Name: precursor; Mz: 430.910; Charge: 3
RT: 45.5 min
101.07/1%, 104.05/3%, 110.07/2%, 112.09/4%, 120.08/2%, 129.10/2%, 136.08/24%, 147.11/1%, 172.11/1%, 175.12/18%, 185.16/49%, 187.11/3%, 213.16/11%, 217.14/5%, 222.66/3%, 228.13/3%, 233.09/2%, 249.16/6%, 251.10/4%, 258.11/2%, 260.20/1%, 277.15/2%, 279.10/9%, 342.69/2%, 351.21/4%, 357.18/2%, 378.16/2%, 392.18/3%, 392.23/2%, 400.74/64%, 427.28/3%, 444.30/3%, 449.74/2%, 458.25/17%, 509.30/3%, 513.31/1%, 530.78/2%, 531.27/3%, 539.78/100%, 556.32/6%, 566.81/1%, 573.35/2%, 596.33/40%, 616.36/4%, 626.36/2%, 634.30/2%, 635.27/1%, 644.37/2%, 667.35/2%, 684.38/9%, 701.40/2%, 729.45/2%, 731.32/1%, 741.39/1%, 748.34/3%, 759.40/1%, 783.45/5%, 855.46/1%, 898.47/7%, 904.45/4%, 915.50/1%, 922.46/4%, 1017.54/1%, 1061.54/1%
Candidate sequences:
* VLYDVQELRR | 99%
PTMs: none
Formula: C57H95N17O17
Backbone bonds with an ion: 8 of 9
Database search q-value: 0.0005
Protein's organism: Homo sapiens
Specificity: one end was not made by the enzyme
Residues whose order the peaks leave open: L8-R9
Peaks accounted for:
m/z 539.78: y8(2+)
m/z 400.74: y6(2+)
m/z 185.16: a2
m/z 596.33: y9(2+)
m/z 136.08: imm Y
m/z 175.12: y1
m/z 458.25: y7(2+)
m/z 213.16: b2
m/z 279.10: internal YD
m/z 684.38: y5-NH3
m/z 898.47: y7-NH3
m/z 249.16: internal LY-CO
m/z 556.32: y4-NH3
m/z 783.45: y6-NH3
m/z 112.09: imm R-NH3
m/z 351.21: y5(2+)
m/z 251.10: internal YD-CO
m/z 531.27: y8-NH3(2+)
m/z 392.18: internal LYD
m/z 427.28: y3-NH3
m/z 444.30: y3
m/z 228.13: internal VQ
m/z 222.66: y3(2+)
m/z 357.18: internal VQE
m/z 449.74: y7-NH3(2+)
m/z 573.35: y4
m/z 392.23: y6-NH3(2+)
m/z 530.78: y8-H2O(2+)
m/z 378.16: internal YDV
m/z 258.11: internal QE
m/z 701.40: y5
m/z 342.69: y5-NH3(2+)
m/z 277.15: internal LY
m/z 1061.54: y8-NH3
m/z 915.50: y7
m/z 101.07: imm Q

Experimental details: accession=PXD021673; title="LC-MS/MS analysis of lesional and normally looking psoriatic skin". In terms of species, the sample is from Homo sapiens. Protein cleavage by trypsin. The fragmentation method was HCD, and the measurements were made on Q Exactive.